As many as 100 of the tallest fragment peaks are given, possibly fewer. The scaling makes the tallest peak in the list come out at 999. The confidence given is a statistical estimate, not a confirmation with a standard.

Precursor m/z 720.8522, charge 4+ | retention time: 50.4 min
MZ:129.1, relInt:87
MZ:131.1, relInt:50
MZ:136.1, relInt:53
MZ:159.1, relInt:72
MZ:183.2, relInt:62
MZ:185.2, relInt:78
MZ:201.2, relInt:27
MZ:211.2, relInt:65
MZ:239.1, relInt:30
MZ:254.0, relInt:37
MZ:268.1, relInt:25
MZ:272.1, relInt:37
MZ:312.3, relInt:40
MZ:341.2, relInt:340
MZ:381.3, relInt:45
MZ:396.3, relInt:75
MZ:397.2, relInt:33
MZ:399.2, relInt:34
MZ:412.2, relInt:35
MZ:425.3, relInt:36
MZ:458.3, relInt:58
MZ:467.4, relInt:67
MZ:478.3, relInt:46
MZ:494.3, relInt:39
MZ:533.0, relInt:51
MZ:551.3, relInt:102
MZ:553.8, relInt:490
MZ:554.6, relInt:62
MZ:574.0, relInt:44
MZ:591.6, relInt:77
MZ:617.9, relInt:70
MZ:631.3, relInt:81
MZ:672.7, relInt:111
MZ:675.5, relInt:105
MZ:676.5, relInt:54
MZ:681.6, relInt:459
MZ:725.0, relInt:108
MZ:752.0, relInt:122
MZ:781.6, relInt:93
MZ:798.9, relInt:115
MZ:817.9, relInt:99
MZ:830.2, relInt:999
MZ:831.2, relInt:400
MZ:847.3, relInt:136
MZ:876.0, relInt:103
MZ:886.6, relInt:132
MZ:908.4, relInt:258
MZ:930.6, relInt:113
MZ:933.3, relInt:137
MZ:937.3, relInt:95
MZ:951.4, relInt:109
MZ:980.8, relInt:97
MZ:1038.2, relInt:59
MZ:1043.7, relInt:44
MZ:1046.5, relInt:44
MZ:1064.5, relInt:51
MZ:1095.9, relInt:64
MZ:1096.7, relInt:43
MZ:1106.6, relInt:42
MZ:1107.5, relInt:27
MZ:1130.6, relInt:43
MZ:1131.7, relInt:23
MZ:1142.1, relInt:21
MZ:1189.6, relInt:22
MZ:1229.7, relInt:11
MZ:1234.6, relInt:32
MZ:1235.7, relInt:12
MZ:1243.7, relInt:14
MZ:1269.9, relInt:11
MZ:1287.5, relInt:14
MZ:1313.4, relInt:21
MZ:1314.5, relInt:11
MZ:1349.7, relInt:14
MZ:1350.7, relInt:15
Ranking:
1. GTPSSGGFDDSTLPLVDKSLDGEKSNTR, high, 99%
Error: +0.4 ppm
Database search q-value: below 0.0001
Source protein: Splicing regulator ARVCF (Arvcf, P98203)
Protein positions: 861-888
Species: Mus musculus
Measured neutral mass: 2879.380 Da
Order not fixed by the main ion series: G1-T2, G7-F8, L15-V16, S19-D21, G22-R28
Marked peaks: 131.1 = a2; 159.1 = b2; 396.3 = y7^2; 412.2 = b5-H2O; 553.8 = y15^3 or y10^2; 617.9 = y11^2; 675.5 = y12^2; 725.0 = y13^2 or y20-H2O^3; 781.6 = y14^2; 798.9 = y22^3; 817.9 = y23^3; 830.2 = y15^2; 876.0 = y25^3; 886.6 = y16^2; 908.4 = y26^3; 937.3 = y17^2; 980.8 = y18^2; 1038.2 = y19^2; 1095.9 = y20^2; 1106.6 = y10; 1107.5 = y10 13C; 1234.6 = y11; 1235.7 = y11 13C; 1313.4 = y25^2; 1349.7 = y12

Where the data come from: In terms of species, the sample is from Mus musculus. Recorded for this sample: strain: TX1072 female embryonic stem cell line or derived clone; material: embryonic stem cell nuclear extract; extract: anti-FLAG immunoprecipitation, on-bead digest. Digestion was done with trypsin. Fragment spectra were generated by HCD and measured on Orbitrap Fusion. The fragment scans are low resolution (about ±0.5 m/z).